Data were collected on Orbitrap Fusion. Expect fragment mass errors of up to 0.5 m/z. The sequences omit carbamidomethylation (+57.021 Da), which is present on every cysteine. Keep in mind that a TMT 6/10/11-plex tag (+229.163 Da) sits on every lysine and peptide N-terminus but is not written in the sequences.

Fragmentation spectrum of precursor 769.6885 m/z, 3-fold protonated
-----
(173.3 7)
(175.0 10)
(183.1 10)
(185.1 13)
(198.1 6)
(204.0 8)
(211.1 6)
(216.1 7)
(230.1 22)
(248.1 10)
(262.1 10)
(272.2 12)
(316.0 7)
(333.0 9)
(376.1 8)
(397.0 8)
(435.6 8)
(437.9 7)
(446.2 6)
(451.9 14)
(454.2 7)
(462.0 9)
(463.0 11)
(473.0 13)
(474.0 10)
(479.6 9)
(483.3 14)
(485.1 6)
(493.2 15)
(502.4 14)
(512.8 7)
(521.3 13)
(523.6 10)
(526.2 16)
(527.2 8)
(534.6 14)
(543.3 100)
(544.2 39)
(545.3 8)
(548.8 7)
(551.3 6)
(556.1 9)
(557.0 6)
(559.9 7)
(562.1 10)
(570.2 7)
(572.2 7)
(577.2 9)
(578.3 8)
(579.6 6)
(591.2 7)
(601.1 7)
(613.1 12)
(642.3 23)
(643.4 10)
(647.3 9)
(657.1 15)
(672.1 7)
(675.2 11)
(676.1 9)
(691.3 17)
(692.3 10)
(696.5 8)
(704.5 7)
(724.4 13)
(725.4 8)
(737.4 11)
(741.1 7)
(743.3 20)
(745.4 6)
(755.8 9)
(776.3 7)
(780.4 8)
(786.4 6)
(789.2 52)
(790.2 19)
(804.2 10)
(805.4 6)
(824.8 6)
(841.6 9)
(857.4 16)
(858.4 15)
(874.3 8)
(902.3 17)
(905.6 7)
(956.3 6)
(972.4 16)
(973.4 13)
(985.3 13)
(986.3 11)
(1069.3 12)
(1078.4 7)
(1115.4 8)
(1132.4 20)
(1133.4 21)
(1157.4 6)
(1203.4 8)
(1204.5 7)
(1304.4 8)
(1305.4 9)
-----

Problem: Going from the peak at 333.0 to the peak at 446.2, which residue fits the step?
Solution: The spacing of 113.2 matches leucine or isoleucine (L/I), whose residue mass is 113.1.

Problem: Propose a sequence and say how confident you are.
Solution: S[Phospho]YDNLTTACDNTVPLASR 0.98

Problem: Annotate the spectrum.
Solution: 175.0 y1 +R, 262.1 y2 +S, 333.0 y3 +A, 446.2 y4 +L, 543.3 y5 +P, 272.2 y5²⁺, 642.3 y6 +V, 743.3 y7 +T, 857.4 y8 +N, 972.4 y9 +D, 1132.4 y10 +C, 1203.4 y11 +A, 1304.4 y12 +T, 397.0 b1 +S[Phospho], 675.2 b3 +YD, 789.2 b4 +N, 902.3 b5 +L, 316.0 y3-NH3, 526.2 y5-NH3, 577.2 b3-H3PO4, 691.3 b4-H3PO4, 985.3 b6-H2O, 1157.4 b8-H2O, 544.2 y5 isotope, 643.4 y6 isotope, 790.2 b4 isotope, 973.4 y9 isotope, 986.3 b6-H2O isotope, 1204.5 y11 isotope

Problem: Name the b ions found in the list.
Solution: b1, b3, b4 and b5.

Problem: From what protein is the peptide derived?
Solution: Phosphatidylinositol-3,5-bisphosphate 3-phosphatase MTMR3 (MTMR3, Q13615), residues 613 to 630.